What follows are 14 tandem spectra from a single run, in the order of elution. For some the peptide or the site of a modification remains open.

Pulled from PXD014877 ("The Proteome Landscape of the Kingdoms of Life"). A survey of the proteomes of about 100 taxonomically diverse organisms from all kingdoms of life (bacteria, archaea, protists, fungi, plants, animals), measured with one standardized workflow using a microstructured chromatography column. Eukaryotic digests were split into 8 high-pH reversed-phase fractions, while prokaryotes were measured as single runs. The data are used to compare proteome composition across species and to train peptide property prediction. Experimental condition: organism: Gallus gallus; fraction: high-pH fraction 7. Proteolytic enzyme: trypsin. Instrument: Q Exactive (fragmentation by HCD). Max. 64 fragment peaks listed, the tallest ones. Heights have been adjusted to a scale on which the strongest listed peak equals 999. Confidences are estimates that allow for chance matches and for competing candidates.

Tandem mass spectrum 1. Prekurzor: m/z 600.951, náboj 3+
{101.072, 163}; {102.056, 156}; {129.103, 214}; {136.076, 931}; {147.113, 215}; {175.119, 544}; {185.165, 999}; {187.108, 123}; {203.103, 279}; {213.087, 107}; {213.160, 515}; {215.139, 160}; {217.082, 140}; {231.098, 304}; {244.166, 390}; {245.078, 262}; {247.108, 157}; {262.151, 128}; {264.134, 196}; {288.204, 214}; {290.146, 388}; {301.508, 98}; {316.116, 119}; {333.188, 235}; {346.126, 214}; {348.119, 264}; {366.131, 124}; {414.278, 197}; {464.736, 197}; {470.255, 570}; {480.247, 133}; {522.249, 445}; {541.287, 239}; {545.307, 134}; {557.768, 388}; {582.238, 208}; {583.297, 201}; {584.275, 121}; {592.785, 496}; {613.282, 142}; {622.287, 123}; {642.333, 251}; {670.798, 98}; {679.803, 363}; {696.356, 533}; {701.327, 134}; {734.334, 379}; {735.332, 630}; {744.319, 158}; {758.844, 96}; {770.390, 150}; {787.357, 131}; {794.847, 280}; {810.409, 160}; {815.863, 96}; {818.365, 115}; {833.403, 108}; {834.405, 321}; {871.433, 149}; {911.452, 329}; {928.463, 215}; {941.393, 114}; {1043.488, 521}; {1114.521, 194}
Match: VLTEDEAN[+0.9840]GTQTAHASR
How sure: 99%
Competing matches: none
Mods: deamidation on N8
Matched intensity: 53%
Residues the ladder does not order: V1-L2
Ions assigned: 175.119 [y1] | 262.151 [y2] | 333.188 [y3] | 470.255 [y4] | 541.287 [y5] | 642.333 [y6] | 770.390 [y7] | 871.433 [y8] | 928.463 [y9] | 464.736 [y9++] | 1043.488 [y10] | 522.249 [y10++] | 1114.521 [y11] | 557.768 [y11++] | 622.287 [y12++] | 679.803 [y13++] | 744.319 [y14++] | 794.847 [y15++] | 213.160 [b2] | 613.282 [y12-H2O++] | 670.798 [y13-H2O++] | 185.165 [a2] | 203.103 [int TE-CO] | 213.087 [int TE-H2O] | 215.139 [int LT] | 217.082 [int ED-CO] | 231.098 [int TE] | 245.078 [int ED] | 316.116 [int DEA] | 346.126 [int TED] | 101.072 [imm(Q)] | 102.056 [imm(E)]

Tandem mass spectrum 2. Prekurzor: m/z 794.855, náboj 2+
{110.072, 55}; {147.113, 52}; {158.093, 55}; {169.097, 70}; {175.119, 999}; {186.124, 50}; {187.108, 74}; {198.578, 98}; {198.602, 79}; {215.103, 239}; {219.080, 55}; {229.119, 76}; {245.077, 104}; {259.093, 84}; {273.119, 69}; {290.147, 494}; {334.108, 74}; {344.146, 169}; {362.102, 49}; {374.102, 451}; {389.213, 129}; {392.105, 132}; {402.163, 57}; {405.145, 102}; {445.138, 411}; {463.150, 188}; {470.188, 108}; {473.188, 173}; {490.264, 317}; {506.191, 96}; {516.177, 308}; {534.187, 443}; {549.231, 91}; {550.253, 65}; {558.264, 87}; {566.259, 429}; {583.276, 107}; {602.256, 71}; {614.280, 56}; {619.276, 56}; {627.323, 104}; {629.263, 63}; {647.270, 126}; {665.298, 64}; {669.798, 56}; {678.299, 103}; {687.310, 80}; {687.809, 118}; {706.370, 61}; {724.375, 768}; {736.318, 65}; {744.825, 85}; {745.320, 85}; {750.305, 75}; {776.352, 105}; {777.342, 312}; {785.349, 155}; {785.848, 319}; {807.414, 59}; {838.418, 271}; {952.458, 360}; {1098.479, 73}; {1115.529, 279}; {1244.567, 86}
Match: VDEEYNNPHTVDR via the M+1 peak
How sure: 99%
Competing matches: none
Mods: none
Matched intensity: 56%
Residues the ladder does not order: none
Ions assigned: 175.119 [y1] | 290.147 [y2] | 389.213 [y3] | 490.264 [y4] | 627.323 [y5] | 724.375 [y6] | 838.418 [y7] | 952.458 [y8] | 1115.529 [y9] | 558.264 [y9++] | 1244.567 [y10] | 687.310 [y11++] | 744.825 [y12++] | 215.103 [b2] | 344.146 [b3] | 473.188 [b4] | 158.093 [y1-NH3] | 273.119 [y2-NH3] | 706.370 [y6-H2O] | 614.280 [y10-NH3++] | 678.299 [y11-H2O++] | 187.108 [a2] | 785.349 [prec-H2O++] | 785.848 [prec-NH3++] | 245.077 [int DE] | 259.093 [int EE] | 110.072 [imm(H)] | 687.809 [y11++ iso1] | 745.320 [y12++ iso1]

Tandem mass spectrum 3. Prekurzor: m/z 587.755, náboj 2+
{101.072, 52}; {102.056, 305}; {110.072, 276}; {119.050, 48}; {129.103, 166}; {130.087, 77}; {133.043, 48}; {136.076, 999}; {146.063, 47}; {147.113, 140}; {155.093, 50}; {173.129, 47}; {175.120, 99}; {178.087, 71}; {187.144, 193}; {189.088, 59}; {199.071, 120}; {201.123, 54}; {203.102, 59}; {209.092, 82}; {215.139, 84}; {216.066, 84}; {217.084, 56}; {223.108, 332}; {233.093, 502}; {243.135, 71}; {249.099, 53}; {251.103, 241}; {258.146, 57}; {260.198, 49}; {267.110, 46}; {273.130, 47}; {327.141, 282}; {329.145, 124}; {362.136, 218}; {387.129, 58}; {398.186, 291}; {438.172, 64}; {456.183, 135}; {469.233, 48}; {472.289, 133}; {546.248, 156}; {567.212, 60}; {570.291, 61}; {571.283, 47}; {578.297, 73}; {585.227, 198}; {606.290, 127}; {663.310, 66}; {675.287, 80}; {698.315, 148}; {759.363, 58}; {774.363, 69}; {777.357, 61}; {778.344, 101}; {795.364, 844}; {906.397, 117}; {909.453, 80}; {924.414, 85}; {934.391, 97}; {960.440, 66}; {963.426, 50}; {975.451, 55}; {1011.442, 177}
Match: YSEPLEEHGN
How sure: 99%
Competing matches: none
Mods: none
Matched intensity: 70%
Residues the ladder does not order: H8-N10
Ions assigned: 327.141 [y3] | 456.183 [y4] | 585.227 [y5] | 698.315 [y6] | 795.364 [y7] | 398.186 [y7++] | 924.414 [y8] | 1011.442 [y9] | 251.103 [b2] | 438.172 [y4-H2O] | 567.212 [y5-H2O] | 777.357 [y7-H2O] | 778.344 [y7-NH3] | 906.397 [y8-H2O] | 233.093 [b2-H2O] | 362.136 [b3-H2O] | 223.108 [a2] | 189.088 [int SE-CO] | 199.071 [int SE-H2O] | 215.139 [int LE-CO] | 217.084 [int SE] | 243.135 [int LE] | 249.099 [int EH-H2O] | 267.110 [int EH] | 469.233 [int EPLE] | 606.290 [int PLEEH] | 663.310 [int PLEEHG] | 102.056 [imm(E)] | 110.072 [imm(H)] | 136.076 [imm(Y)]

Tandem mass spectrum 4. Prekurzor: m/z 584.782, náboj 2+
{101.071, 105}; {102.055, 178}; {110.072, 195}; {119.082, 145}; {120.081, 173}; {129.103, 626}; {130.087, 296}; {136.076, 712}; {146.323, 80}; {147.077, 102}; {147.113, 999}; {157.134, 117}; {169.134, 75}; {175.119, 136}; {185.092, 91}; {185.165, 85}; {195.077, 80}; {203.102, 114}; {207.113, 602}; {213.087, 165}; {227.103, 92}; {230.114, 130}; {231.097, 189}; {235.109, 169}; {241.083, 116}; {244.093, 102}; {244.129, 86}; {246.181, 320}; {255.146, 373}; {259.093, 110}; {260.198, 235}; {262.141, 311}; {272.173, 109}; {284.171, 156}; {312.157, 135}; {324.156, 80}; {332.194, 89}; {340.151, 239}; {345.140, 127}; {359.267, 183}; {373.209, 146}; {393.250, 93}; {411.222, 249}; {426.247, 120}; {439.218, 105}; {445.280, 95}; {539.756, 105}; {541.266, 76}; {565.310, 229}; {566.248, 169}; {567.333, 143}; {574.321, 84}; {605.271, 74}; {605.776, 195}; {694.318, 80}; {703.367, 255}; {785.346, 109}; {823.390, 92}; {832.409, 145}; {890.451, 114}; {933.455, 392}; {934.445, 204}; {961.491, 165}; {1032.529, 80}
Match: AYTEEELNAK via the M+1 peak
How sure: 99%
Competing matches: none
Mods: none
Matched intensity: 40%
Residues the ladder does not order: A1-Y2, N8-A9
Ions assigned: 147.113 [y1] | 332.194 [y3] | 445.280 [y4] | 574.321 [y5] | 703.367 [y6] | 832.409 [y7] | 933.455 [y8] | 235.109 [b2] | 129.103 [y1-H2O] | 130.087 [y1-NH3] | 539.756 [y9-H2O++] | 207.113 [a2] | 102.055 [imm(E)] | 136.076 [imm(Y)]

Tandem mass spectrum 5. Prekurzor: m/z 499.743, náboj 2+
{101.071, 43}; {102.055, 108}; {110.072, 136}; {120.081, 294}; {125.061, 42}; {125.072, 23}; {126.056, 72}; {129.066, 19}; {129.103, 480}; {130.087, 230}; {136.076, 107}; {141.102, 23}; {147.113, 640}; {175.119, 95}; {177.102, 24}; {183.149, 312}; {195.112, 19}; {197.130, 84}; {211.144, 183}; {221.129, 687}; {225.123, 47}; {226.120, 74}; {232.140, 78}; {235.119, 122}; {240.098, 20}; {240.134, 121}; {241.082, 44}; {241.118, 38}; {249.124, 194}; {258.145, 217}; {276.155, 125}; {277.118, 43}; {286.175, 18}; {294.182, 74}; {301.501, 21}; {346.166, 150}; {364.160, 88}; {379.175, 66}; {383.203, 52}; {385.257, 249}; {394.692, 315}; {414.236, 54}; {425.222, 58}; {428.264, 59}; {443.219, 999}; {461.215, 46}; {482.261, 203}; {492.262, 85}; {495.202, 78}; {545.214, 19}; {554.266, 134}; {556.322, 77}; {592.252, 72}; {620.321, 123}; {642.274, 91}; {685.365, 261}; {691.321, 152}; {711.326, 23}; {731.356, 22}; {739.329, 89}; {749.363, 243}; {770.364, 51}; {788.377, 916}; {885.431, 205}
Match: TFEQLM[+15.9949]GR via the M+1 peak
How sure: 95%
Competing matches: none
Mods: oxidation on M6
Matched intensity: 25%
Residues the ladder does not order: T1-F2
Ions assigned: 175.119 [y1] | 232.140 [y2] | 379.175 [y3] | 492.262 [y4] | 620.321 [y5] | 749.363 [y6] | 249.124 [b2] | 428.264 [y4-CH4SO] | 556.322 [y5-CH4SO] | 685.365 [y6-CH4SO] | 731.356 [y6-H2O] | 221.129 [a2] | 101.071 [imm(Q)] | 102.055 [imm(E)] | 120.081 [imm(F)]

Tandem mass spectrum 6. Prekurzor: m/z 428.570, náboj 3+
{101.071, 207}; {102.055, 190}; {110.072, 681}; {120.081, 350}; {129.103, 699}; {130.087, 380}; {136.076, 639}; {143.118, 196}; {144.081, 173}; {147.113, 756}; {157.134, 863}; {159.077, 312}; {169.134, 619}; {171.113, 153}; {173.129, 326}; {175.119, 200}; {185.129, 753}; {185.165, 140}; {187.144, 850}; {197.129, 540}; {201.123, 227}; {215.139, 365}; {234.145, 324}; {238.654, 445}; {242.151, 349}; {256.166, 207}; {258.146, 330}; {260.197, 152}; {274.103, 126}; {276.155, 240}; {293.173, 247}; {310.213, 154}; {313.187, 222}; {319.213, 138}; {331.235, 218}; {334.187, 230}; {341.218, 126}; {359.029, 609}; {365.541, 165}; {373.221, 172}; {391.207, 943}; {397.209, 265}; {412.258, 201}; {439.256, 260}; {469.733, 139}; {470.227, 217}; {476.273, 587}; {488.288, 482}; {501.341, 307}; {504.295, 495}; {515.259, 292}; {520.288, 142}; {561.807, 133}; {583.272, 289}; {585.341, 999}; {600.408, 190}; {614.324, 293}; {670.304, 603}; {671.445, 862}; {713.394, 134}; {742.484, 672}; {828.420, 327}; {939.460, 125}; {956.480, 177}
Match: ITLQDVVSH[+57.0215]SK
How sure: 75%
Competing matches: none
Ions assigned: 147.113 [y1] | 234.145 [y2] | 515.259 [y4] | 614.324 [y5] | 713.394 [y6] | 828.420 [y7] | 956.480 [y8] | 215.139 [b2] | 129.103 [y1-H2O] | 130.087 [y1-NH3] | 939.460 [y8-NH3] | 470.227 [y8-NH3++] | 197.129 [b2-H2O] | 310.213 [b3-H2O] | 439.256 [b4-NH3] | 187.144 [a2] | 101.071 [imm(Q)] | 110.072 [imm(H)]

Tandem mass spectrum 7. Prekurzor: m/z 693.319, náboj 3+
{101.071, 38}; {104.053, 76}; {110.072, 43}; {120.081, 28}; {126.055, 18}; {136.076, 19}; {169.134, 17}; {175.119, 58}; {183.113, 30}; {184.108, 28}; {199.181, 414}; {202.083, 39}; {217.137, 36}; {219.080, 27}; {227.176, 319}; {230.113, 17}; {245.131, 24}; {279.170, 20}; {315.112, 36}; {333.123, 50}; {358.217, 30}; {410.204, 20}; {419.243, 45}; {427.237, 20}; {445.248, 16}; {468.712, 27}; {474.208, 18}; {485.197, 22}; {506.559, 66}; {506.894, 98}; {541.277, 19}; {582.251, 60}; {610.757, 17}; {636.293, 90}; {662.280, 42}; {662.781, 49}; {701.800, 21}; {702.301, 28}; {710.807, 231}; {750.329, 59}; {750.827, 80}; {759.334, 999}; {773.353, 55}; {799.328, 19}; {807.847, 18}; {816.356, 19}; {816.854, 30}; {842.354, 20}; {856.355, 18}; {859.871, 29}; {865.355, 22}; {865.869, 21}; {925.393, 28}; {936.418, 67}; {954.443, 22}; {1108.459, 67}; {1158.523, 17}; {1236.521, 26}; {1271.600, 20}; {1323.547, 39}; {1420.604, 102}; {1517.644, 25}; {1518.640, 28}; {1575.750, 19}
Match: IIMSNPPSQGDYHGC[+57.0215]PFR via the M+2 peak
How sure: 99%
Competing matches: none
Mods: carbamidomethylation on C15
Matched intensity: 88%
Residues the ladder does not order: G10-D11, G14-C15, P16-F17
Ions assigned: 175.119 [y1] | 419.243 [y3] | 636.293 [y5] | 773.353 [y6] | 936.418 [y7] | 468.712 [y7++] | 1108.459 [y9] | 1236.521 [y10] | 1323.547 [y11] | 662.280 [y11++] | 1420.604 [y12] | 710.807 [y12++] | 1517.644 [y13] | 759.334 [y13++] | 816.356 [y14++] | 859.871 [y15++] | 925.393 [y16++] | 227.176 [b2] | 358.217 [b3] | 445.248 [b4] | 701.800 [y12-H2O++] | 702.301 [y12-NH3++] | 750.329 [y13-H2O++] | 750.827 [y13-NH3++] | 807.847 [y14-NH3++] | 427.237 [b4-H2O] | 541.277 [b5-H2O] | 199.181 [a2] | 202.083 [int SN] | 217.137 [int IM-CO] | 219.080 [int MS] | 245.131 [int IM] | 315.112 [int GC[+57.0215]P] | 333.123 [int MSN] | 410.204 [int PPSQ] | 485.197 [int PSQGD] | 582.251 [int PPSQGD] | 101.071 [imm(Q)] | 104.053 [imm(M)] | 110.072 [imm(H)] | 120.081 [imm(F)] | 136.076 [imm(Y)] | 662.781 [y11++ iso1] | 816.854 [y14++ iso1] | 1518.640 [y13 iso1]

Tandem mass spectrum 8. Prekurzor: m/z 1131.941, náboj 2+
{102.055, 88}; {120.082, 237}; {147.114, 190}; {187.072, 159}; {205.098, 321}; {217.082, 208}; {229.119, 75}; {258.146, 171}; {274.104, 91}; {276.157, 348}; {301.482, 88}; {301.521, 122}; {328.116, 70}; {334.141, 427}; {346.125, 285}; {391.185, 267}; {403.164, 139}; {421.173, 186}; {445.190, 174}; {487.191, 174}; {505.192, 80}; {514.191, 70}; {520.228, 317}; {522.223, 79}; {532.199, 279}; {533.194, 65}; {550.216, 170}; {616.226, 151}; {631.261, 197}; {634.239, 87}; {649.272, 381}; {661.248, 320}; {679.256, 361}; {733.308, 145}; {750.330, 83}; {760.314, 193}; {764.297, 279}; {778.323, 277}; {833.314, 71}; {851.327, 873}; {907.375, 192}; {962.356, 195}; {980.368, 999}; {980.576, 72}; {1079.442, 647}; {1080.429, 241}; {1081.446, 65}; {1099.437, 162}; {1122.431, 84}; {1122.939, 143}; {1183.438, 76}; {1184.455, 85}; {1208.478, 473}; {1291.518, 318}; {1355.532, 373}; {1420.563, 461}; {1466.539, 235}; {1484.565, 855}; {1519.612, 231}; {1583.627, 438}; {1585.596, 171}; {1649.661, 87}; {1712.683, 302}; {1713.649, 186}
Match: FGESEEVEM[+15.9949]EVESDEEDEK via the M+1 peak
How sure: 99%
Competing matches: none
Mods: oxidation on M9
Matched intensity: 84%
Residues the ladder does not order: F1-G2
Ions assigned: 147.114 [y1] | 276.157 [y2] | 391.185 [y3] | 520.228 [y4] | 649.272 [y5] | 764.297 [y6] | 851.327 [y7] | 980.368 [y8] | 1079.442 [y9] | 1208.478 [y10] | 1355.532 [y11] | 1484.565 [y12] | 1583.627 [y13] | 1712.683 [y14] | 205.098 [b2] | 334.141 [b3] | 421.173 [b4] | 550.216 [b5] | 679.256 [b6] | 778.323 [b7] | 907.375 [b8] | 1183.438 [b10] | 258.146 [y2-H2O] | 631.261 [y5-H2O] | 833.314 [y7-H2O] | 962.356 [y8-H2O] | 1291.518 [y11-CH4SO] | 1420.563 [y12-CH4SO] | 1466.539 [y12-H2O] | 403.164 [b4-H2O] | 532.199 [b5-H2O] | 661.248 [b6-H2O] | 760.314 [b7-H2O] | 522.223 [a5] | 750.330 [a7] | 1122.431 [prec-H2O++] | 1122.939 [prec-NH3++] | 187.072 [int GE] | 217.082 [int ES] | 229.119 [int EV] | 274.104 [int GES] | 328.116 [int ESE-H2O] | 346.125 [int ESE] | 102.055 [imm(E)] | 120.082 [imm(F)]

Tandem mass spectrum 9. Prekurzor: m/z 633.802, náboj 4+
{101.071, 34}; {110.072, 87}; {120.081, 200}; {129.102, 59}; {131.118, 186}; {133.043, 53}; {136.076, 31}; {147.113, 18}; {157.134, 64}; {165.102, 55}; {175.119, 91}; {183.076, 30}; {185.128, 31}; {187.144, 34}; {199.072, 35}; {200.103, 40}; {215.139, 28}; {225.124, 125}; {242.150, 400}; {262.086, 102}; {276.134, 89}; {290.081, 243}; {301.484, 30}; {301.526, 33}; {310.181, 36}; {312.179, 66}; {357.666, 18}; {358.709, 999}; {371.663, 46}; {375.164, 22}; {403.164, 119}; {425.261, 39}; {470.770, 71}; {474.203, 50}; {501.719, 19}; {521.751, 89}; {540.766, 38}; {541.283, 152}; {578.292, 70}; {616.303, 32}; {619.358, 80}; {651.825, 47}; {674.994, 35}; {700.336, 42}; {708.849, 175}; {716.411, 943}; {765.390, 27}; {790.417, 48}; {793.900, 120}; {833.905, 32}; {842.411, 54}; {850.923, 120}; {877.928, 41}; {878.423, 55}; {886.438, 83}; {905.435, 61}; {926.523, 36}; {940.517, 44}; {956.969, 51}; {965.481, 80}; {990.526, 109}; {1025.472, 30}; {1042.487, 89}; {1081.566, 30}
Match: C[+57.0215]EIAQGTANGINFLHDNNHIHR via the M+1 peak
How sure: 90%
Competing matches: C[+57.0215]EIAQ[+0.9840]GTANGINFLHDNNHIHR, 10%
Mods: carbamidomethylation on C1
Matched intensity: 37%
Residues the ladder does not order: C1-E2, G6-T7, N17-H19
Ions assigned (top candidate): 175.119 [y1] | 312.179 [y2] | 425.261 [y3] | 790.417 [y6] | 905.435 [y7] | 1042.487 [y8] | 521.751 [y8++] | 578.292 [y9++] | 651.825 [y10++] | 708.849 [y11++] | 765.390 [y12++] | 793.900 [y13++] | 850.923 [y14++] | 886.438 [y15++] | 965.481 [y17++] | 290.081 [b2] | 403.164 [b3] | 474.203 [b4] | 1025.472 [y8-NH3] | 700.336 [y11-NH3++] | 842.411 [y14-NH3++] | 877.928 [y15-NH3++] | 956.969 [y17-NH3++] | 133.043 [a1] | 262.086 [a2] | 375.164 [a3] | 101.071 [imm(Q)] | 110.072 [imm(H)] | 120.081 [imm(F)] | 878.423 [y15-NH3++ iso1]

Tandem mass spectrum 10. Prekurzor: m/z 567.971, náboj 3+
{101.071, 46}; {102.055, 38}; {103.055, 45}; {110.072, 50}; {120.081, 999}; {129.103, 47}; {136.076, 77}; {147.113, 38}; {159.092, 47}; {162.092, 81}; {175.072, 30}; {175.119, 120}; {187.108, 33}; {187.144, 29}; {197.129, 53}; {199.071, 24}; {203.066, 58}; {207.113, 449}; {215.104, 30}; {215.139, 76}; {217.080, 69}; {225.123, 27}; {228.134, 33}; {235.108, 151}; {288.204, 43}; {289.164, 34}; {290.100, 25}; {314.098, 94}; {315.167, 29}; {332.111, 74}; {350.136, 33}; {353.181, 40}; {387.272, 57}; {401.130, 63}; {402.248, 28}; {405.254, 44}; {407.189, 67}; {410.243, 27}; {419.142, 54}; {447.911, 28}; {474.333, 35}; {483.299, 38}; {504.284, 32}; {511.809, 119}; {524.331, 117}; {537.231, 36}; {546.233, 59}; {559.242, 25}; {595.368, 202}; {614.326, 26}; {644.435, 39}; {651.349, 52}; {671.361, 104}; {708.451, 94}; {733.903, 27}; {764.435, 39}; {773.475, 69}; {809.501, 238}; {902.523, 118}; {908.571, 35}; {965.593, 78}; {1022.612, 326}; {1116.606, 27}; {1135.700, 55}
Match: FSDSEIGGVTIAHVIR via the M+1 peak
How sure: 99%
Competing matches: none
Mods: none
Matched intensity: 72%
Residues the ladder does not order: F1-S2, S4-E5
Ions assigned: 175.119 [y1] | 288.204 [y2] | 387.272 [y3] | 524.331 [y4] | 595.368 [y5] | 708.451 [y6] | 809.501 [y7] | 405.254 [y7++] | 908.571 [y8] | 965.593 [y9] | 483.299 [y9++] | 1022.612 [y10] | 511.809 [y10++] | 1135.700 [y11] | 733.903 [y14++] | 235.108 [b2] | 350.136 [b3] | 207.113 [a2] | 175.072 [int SD-CO] | 187.144 [int TI-CO] | 197.129 [int TI-H2O] | 203.066 [int SD] | 215.139 [int TI] | 228.134 [int IGG] | 290.100 [int SDS] | 314.098 [int DSE-H2O] | 315.167 [int GGVT] | 332.111 [int DSE] | 419.142 [int SDSE] | 102.055 [imm(E)] | 110.072 [imm(H)] | 120.081 [imm(F)]

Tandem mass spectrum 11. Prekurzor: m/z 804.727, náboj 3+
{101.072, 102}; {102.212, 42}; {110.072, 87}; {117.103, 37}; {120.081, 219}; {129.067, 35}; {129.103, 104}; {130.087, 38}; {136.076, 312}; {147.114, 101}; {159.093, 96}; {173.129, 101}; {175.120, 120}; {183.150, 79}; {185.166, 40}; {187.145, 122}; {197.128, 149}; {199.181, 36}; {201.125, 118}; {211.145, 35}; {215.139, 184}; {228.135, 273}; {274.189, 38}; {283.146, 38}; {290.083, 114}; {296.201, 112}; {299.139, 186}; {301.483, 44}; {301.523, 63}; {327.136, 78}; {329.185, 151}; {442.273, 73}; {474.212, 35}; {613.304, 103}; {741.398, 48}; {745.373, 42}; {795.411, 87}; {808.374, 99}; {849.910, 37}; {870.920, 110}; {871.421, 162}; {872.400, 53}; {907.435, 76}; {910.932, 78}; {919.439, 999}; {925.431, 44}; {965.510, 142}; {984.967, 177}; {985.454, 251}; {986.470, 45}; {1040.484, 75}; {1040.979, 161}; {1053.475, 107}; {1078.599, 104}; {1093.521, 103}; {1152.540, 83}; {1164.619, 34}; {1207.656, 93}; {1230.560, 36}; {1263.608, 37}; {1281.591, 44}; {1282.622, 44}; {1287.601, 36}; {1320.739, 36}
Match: ITVQMPPNIEGHWVSTGC[+57.0215]EVR via the M+2 peak
How sure: 99%
Competing matches: none
Mods: carbamidomethylation on C18
Matched intensity: 57%
Residues the ladder does not order: I1-T2, V3-Q4, P7-E10, S15-E19
Ions assigned: 175.120 [y1] | 274.189 [y2] | 808.374 [y7] | 907.435 [y8] | 1093.521 [y9] | 1230.560 [y10] | 1287.601 [y11] | 870.920 [y15++] | 919.439 [y16++] | 984.967 [y17++] | 215.139 [b2] | 442.273 [b4] | 910.932 [y16-NH3++] | 1040.484 [y18-NH3++] | 197.128 [b2-H2O] | 296.201 [b3-H2O] | 187.145 [a2] | 173.129 [int TV-CO] | 201.125 [int TV] | 228.135 [int VQ] | 290.083 [int C[+57.0215]E] | 329.185 [int TVQ] | 101.072 [imm(Q)] | 110.072 [imm(H)] | 159.093 [imm(W)] | 871.421 [y15++ iso1] | 1040.979 [y18-NH3++ iso1]

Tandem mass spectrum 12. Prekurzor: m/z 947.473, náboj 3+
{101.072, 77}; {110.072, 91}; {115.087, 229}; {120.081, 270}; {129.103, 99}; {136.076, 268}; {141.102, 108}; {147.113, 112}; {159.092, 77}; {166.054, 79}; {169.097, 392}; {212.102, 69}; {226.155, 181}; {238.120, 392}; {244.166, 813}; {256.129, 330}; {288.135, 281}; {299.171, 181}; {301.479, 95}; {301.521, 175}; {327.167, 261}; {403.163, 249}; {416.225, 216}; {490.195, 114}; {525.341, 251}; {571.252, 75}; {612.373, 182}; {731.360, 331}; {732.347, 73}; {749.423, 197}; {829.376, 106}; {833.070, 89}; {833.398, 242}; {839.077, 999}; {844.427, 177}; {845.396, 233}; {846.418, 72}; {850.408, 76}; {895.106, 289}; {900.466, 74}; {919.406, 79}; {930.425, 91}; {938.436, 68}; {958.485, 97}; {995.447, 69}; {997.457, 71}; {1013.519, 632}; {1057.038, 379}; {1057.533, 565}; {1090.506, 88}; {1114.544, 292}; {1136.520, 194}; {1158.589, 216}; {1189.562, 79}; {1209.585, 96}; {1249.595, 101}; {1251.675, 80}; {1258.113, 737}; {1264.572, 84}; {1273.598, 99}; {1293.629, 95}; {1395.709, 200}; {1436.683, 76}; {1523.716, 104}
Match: ASPAPWDSPELGSFGSSSSLQHSPALPK via the M+3 peak
How sure: 90%
Competing matches: none
Mods: none
Matched intensity: 43%
Residues the ladder does not order: A1-P3, P5-W6, P9-E10, L11-F14, G15-S16, S17-Q21, P24-L26
Ions assigned: 147.113 [y1] | 244.166 [y2] | 525.341 [y5] | 612.373 [y6] | 749.423 [y7] | 1251.675 [y12] | 1395.709 [y14] | 900.466 [y18++] | 1013.519 [y20++] | 1057.038 [y21++] | 1114.544 [y22++] | 256.129 [b3] | 327.167 [b4] | 129.103 [y1-H2O] | 226.155 [y2-H2O] | 238.120 [b3-H2O] | 299.171 [a4] | 101.072 [imm(Q)] | 110.072 [imm(H)] | 120.081 [imm(F)] | 159.092 [imm(W)] | 1057.533 [y21++ iso1]

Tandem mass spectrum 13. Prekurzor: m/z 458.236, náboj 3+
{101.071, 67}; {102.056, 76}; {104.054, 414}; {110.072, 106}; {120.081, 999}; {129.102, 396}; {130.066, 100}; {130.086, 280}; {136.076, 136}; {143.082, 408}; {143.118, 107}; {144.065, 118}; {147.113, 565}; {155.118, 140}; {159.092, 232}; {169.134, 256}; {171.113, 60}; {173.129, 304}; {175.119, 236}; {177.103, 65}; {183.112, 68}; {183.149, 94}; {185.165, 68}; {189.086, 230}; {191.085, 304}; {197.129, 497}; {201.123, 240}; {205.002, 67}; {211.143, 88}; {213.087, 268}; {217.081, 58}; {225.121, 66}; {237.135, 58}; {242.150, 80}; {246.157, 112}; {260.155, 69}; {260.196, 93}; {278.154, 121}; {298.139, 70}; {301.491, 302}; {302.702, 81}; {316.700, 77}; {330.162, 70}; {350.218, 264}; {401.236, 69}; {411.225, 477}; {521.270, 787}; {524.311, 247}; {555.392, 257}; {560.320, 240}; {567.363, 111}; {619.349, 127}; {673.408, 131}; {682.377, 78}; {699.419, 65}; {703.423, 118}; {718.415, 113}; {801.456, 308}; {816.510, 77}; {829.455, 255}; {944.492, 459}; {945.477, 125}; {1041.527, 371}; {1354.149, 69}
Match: ISMPDFDLH[+57.0215]LK
How sure: 75%
Competing matches: none
Ions assigned: 147.113 [y1] | 260.196 [y2] | 567.363 [y4] | 682.377 [y5] | 829.455 [y6] | 944.492 [y7] | 1041.527 [y8] | 521.270 [y8++] | 201.123 [b2] | 129.102 [y1-H2O] | 130.086 [y1-NH3] | 183.112 [b2-H2O] | 173.129 [a2] | 104.054 [imm(M)] | 110.072 [imm(H)] | 120.081 [imm(F)]

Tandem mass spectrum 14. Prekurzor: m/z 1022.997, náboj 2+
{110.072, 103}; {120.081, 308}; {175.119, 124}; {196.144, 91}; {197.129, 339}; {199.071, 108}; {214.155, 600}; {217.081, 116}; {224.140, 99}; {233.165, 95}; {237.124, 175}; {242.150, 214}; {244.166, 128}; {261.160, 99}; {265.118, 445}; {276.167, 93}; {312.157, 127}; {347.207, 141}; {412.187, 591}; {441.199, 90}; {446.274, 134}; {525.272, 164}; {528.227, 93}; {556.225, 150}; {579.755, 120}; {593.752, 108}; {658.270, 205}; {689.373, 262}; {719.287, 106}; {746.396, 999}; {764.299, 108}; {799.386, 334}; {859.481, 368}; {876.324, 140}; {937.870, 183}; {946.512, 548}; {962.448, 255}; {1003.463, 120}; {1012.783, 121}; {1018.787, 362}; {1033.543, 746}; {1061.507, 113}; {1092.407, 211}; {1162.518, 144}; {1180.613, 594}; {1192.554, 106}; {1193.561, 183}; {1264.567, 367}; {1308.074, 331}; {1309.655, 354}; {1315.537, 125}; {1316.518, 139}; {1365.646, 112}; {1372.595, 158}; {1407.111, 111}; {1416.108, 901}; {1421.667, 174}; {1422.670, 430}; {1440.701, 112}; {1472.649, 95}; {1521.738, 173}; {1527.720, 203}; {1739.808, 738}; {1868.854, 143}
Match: TYFIVGTAMVYPEEAEPK
How sure: 99%
Competing matches: none
Mods: none
Matched intensity: 18%
Residues the ladder does not order: T1-Y2, G6-A8, P12-E16, P17-K18
Ions assigned: 244.166 [y2] | 799.386 [y7] | 962.448 [y8] | 1061.507 [y9] | 1192.554 [y10] | 1421.667 [y13] | 265.118 [b2] | 412.187 [b3] | 525.272 [b4] | 237.124 [a2] | 120.081 [imm(F)]